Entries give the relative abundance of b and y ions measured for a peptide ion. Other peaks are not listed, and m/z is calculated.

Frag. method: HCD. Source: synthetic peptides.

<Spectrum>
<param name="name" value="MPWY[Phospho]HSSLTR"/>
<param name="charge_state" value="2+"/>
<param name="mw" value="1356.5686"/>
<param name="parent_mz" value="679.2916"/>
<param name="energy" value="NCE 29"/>
<peakList>
<pt mz="613.771" i="100" label="y9^2+"/>
<pt mz="565.245" i="25" label="y8^2+"/>
<pt mz="700.374" i="22" label="y6"/>
<pt mz="1129.483" i="19" label="y8"/>
<pt mz="943.403" i="16" label="y7"/>
<pt mz="563.315" i="12" label="y5"/>
<pt mz="175.119" i="10" label="y1"/>
<pt mz="415.180" i="9" label="b3"/>
<pt mz="1226.535" i="7" label="y9"/>
<pt mz="476.283" i="6" label="y4"/>
<pt mz="658.209" i="6" label="b4"/>
<pt mz="472.205" i="5" label="y7^2+"/>
<pt mz="276.167" i="2" label="y2"/>
<pt mz="795.268" i="2" label="b5"/>
</peakList>
</Spectrum>

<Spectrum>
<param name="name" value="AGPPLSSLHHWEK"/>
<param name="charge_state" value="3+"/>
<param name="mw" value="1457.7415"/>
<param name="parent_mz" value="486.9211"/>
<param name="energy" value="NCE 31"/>
<peakList>
<pt mz="617.322" i="100" label="y10^2+"/>
<pt mz="1023.501" i="28" label="y8"/>
<pt mz="665.849" i="20" label="y11^2+"/>
<pt mz="147.113" i="18" label="y1"/>
<pt mz="568.796" i="17" label="y9^2+"/>
<pt mz="599.294" i="17" label="y4"/>
<pt mz="129.066" i="15" label="b2"/>
<pt mz="512.254" i="11" label="y8^2+"/>
<pt mz="462.235" i="10" label="y3"/>
<pt mz="736.353" i="8" label="y5"/>
<pt mz="300.150" i="7" label="y4^2+"/>
<pt mz="1136.585" i="7" label="y9"/>
<pt mz="936.469" i="6" label="y7"/>
<pt mz="276.155" i="5" label="y2"/>
<pt mz="368.680" i="4" label="y5^2+"/>
<pt mz="694.359" i="4" label="y12^2+"/>
<pt mz="1233.637" i="4" label="y10"/>
<pt mz="226.119" i="3" label="b3"/>
<pt mz="425.222" i="2" label="y6^2+"/>
<pt mz="468.738" i="2" label="y7^2+"/>
<pt mz="849.437" i="2" label="y6"/>
</peakList>
</Spectrum>

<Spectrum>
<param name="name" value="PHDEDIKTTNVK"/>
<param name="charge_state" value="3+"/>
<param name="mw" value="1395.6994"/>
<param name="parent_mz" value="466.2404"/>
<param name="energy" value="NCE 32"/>
<peakList>
<pt mz="562.320" i="100" label="y5"/>
<pt mz="594.215" i="73" label="b5"/>
<pt mz="235.119" i="57" label="b2"/>
<pt mz="650.331" i="46" label="y11^2+"/>
<pt mz="402.253" i="41" label="y7^2+"/>
<pt mz="690.414" i="35" label="y6"/>
<pt mz="147.113" i="25" label="y1"/>
<pt mz="345.711" i="24" label="y6^2+"/>
<pt mz="581.801" i="19" label="y10^2+"/>
<pt mz="461.272" i="17" label="y4"/>
<pt mz="350.146" i="12" label="b3"/>
<pt mz="707.299" i="12" label="b6"/>
<pt mz="360.224" i="9" label="y3"/>
<pt mz="246.181" i="8" label="y2"/>
<pt mz="479.188" i="8" label="b4"/>
<pt mz="524.288" i="4" label="y9^2+"/>
<pt mz="1162.595" i="4" label="y10"/>
<pt mz="297.611" i="3" label="b5^2+"/>
<pt mz="803.499" i="3" label="y7"/>
<pt mz="1047.568" i="3" label="y9"/>
<pt mz="835.394" i="2" label="b7"/>
<pt mz="918.525" i="2" label="y8"/>
<pt mz="240.098" i="1" label="b4^2+"/>
</peakList>
</Spectrum>

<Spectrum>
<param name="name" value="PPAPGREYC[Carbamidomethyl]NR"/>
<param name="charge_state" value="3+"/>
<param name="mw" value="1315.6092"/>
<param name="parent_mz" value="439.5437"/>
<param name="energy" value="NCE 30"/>
<peakList>
<pt mz="610.285" i="100" label="y10^2+"/>
<pt mz="526.241" i="29" label="y8^2+"/>
<pt mz="561.759" i="15" label="y9^2+"/>
<pt mz="175.119" i="2" label="y1"/>
<pt mz="612.256" i="2" label="y4"/>
<pt mz="741.298" i="1" label="y5"/>
</peakList>
</Spectrum>

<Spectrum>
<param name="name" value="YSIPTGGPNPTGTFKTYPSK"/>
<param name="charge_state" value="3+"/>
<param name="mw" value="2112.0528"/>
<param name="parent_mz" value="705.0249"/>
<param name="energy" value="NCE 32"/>
<peakList>
<pt mz="875.444" i="100" label="y17^2+"/>
<pt mz="331.198" i="56" label="y3"/>
<pt mz="251.103" i="35" label="b2"/>
<pt mz="776.394" i="34" label="y15^2+"/>
<pt mz="826.918" i="31" label="y16^2+"/>
<pt mz="1226.642" i="27" label="y11"/>
<pt mz="613.824" i="15" label="y11^2+"/>
<pt mz="1028.541" i="13" label="y9"/>
<pt mz="494.261" i="11" label="y4"/>
<pt mz="719.372" i="11" label="y13^2+"/>
<pt mz="595.309" i="10" label="y5"/>
<pt mz="747.883" i="9" label="y14^2+"/>
<pt mz="147.113" i="8" label="y1"/>
<pt mz="234.145" i="7" label="y2"/>
<pt mz="723.404" i="6" label="y6"/>
<pt mz="870.472" i="6" label="y7"/>
<pt mz="971.520" i="6" label="y8"/>
<pt mz="1129.589" i="6" label="y10"/>
<pt mz="670.846" i="2" label="y12^2+"/>
<pt mz="931.986" i="2" label="y18^2+"/>
<pt mz="1340.684" i="2" label="y12"/>
<pt mz="565.298" i="1" label="y10^2+"/>
</peakList>
</Spectrum>

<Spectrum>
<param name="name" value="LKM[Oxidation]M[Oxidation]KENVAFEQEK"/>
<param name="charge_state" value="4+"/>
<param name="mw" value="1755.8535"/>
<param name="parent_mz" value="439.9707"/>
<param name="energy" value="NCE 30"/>
<peakList>
<pt mz="680.325" i="100" label="y5"/>
<pt mz="454.222" i="50" label="b7^2+"/>
<pt mz="503.757" i="43" label="b8^2+"/>
<pt mz="147.113" i="38" label="y1"/>
<pt mz="533.257" i="35" label="y4"/>
<pt mz="404.214" i="15" label="y3"/>
<pt mz="242.186" i="14" label="b2"/>
<pt mz="340.666" i="12" label="y5^2+"/>
<pt mz="539.275" i="11" label="b9^2+"/>
<pt mz="276.155" i="10" label="y2"/>
<pt mz="751.362" i="9" label="y6"/>
<pt mz="664.352" i="6" label="b5"/>
<pt mz="397.201" i="4" label="b6^2+"/>
<pt mz="195.114" i="3" label="b3^2+"/>
</peakList>
</Spectrum>

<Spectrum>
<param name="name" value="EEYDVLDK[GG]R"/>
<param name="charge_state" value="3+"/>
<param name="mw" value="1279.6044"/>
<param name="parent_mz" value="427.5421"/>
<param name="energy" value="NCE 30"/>
<peakList>
<pt mz="532.284" i="100" label="y3"/>
<pt mz="645.368" i="75" label="y4"/>
<pt mz="417.257" i="67" label="y2"/>
<pt mz="744.436" i="20" label="y5"/>
<pt mz="323.188" i="17" label="y4^2+"/>
<pt mz="175.119" i="15" label="y1"/>
<pt mz="859.463" i="14" label="y6"/>
<pt mz="259.092" i="11" label="b2"/>
<pt mz="537.183" i="10" label="b4"/>
<pt mz="372.722" i="6" label="y5^2+"/>
<pt mz="266.646" i="4" label="y3^2+"/>
<pt mz="636.251" i="4" label="b5"/>
<pt mz="209.132" i="3" label="y2^2+"/>
<pt mz="511.767" i="3" label="y7^2+"/>
<pt mz="422.156" i="2" label="b3"/>
<pt mz="430.235" i="2" label="y6^2+"/>
</peakList>
</Spectrum>

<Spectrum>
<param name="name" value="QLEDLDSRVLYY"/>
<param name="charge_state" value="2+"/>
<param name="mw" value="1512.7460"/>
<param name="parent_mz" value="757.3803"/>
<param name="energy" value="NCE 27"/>
<peakList>
<pt mz="345.145" i="100" label="y2"/>
<pt mz="1272.611" i="73" label="y10"/>
<pt mz="915.457" i="57" label="y7"/>
<pt mz="800.430" i="55" label="y6"/>
<pt mz="1143.568" i="46" label="y9"/>
<pt mz="242.150" i="41" label="b2"/>
<pt mz="182.081" i="38" label="y1"/>
<pt mz="1169.616" i="34" label="b10"/>
<pt mz="1028.541" i="30" label="y8"/>
<pt mz="528.770" i="27" label="b9^2+"/>
<pt mz="585.312" i="19" label="b10^2+"/>
<pt mz="371.193" i="17" label="b3"/>
<pt mz="666.843" i="13" label="b11^2+"/>
<pt mz="1056.532" i="11" label="b9"/>
<pt mz="479.235" i="8" label="b8^2+"/>
<pt mz="486.219" i="8" label="b4"/>
<pt mz="1385.695" i="8" label="y11"/>
<pt mz="458.229" i="6" label="y3"/>
<pt mz="713.398" i="6" label="y5"/>
<pt mz="957.464" i="4" label="b8"/>
<pt mz="1332.679" i="4" label="b11"/>
<pt mz="599.304" i="3" label="b5"/>
<pt mz="514.774" i="2" label="y8^2+"/>
<pt mz="714.330" i="2" label="b6"/>
<pt mz="557.297" i="1" label="y4"/>
</peakList>
</Spectrum>

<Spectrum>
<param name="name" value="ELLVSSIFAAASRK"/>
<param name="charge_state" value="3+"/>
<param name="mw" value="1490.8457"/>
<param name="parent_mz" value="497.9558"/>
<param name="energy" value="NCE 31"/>
<peakList>
<pt mz="519.291" i="100" label="y10^2+"/>
<pt mz="568.825" i="56" label="y11^2+"/>
<pt mz="750.426" i="55" label="y7"/>
<pt mz="603.357" i="41" label="y6"/>
<pt mz="625.367" i="30" label="y12^2+"/>
<pt mz="532.320" i="29" label="y5"/>
<pt mz="243.134" i="16" label="b2"/>
<pt mz="461.283" i="16" label="y4"/>
<pt mz="475.775" i="14" label="y9^2+"/>
<pt mz="1037.574" i="14" label="y10"/>
<pt mz="375.716" i="12" label="y7^2+"/>
<pt mz="432.259" i="8" label="y8^2+"/>
<pt mz="390.246" i="6" label="y3"/>
<pt mz="863.510" i="6" label="y8"/>
<pt mz="950.542" i="6" label="y9"/>
<pt mz="302.182" i="3" label="y6^2+"/>
<pt mz="356.218" i="3" label="b3"/>
<pt mz="681.909" i="3" label="y13^2+"/>
<pt mz="147.113" i="2" label="y1"/>
<pt mz="266.664" i="1" label="y5^2+"/>
</peakList>
</Spectrum>

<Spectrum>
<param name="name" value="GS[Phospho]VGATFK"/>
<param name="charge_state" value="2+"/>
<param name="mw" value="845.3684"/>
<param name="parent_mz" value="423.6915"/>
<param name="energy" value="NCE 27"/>
<peakList>
<pt mz="523.287" i="100" label="y5"/>
<pt mz="147.113" i="21" label="y1"/>
<pt mz="294.181" i="9" label="y2"/>
<pt mz="395.229" i="8" label="y3"/>
<pt mz="466.266" i="6" label="y4"/>
<pt mz="622.356" i="6" label="y6"/>
<pt mz="225.027" i="2" label="b2"/>
<pt mz="311.682" i="1" label="y6^2+"/>
</peakList>
</Spectrum>

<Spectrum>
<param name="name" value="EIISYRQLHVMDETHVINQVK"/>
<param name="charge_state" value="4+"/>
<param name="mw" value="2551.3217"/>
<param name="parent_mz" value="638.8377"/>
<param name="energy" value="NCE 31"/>
<peakList>
<pt mz="770.739" i="100" label="y19^3+"/>
<pt mz="601.367" i="98" label="y5"/>
<pt mz="700.435" i="79" label="y6"/>
<pt mz="147.113" i="67" label="y1"/>
<pt mz="733.044" i="63" label="y18^3+"/>
<pt mz="243.134" i="58" label="b2"/>
<pt mz="706.864" i="44" label="y12^2+"/>
<pt mz="469.775" i="40" label="y8^2+"/>
<pt mz="488.283" i="37" label="y4"/>
<pt mz="858.425" i="35" label="b14^2+"/>
<pt mz="419.251" i="33" label="y7^2+"/>
<pt mz="620.346" i="28" label="b10^2+"/>
<pt mz="727.037" i="26" label="b18^3+"/>
<pt mz="570.812" i="21" label="b9^2+"/>
<pt mz="743.380" i="21" label="b12^2+"/>
<pt mz="775.393" i="21" label="y13^2+"/>
<pt mz="246.181" i="12" label="y2"/>
<pt mz="618.305" i="12" label="b15^3+"/>
<pt mz="657.330" i="12" label="y11^2+"/>
<pt mz="1003.557" i="12" label="b8"/>
<pt mz="704.034" i="9" label="y17^3+"/>
<pt mz="807.901" i="9" label="b13^2+"/>
<pt mz="517.265" i="7" label="y13^3+"/>
<pt mz="534.296" i="7" label="y9^2+"/>
<pt mz="443.250" i="5" label="b4"/>
</peakList>
</Spectrum>

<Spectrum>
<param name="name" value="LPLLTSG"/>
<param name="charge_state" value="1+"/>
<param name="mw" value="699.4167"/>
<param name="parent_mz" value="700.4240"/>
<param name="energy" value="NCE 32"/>
<peakList>
<pt mz="324.228" i="100" label="b3"/>
<pt mz="211.144" i="67" label="b2"/>
<pt mz="437.312" i="28" label="b4"/>
<pt mz="587.340" i="20" label="y6"/>
<pt mz="538.360" i="15" label="b5"/>
<pt mz="377.203" i="4" label="y4"/>
<pt mz="163.071" i="3" label="y2"/>
<pt mz="264.119" i="3" label="y3"/>
<pt mz="625.392" i="3" label="b6"/>
</peakList>
</Spectrum>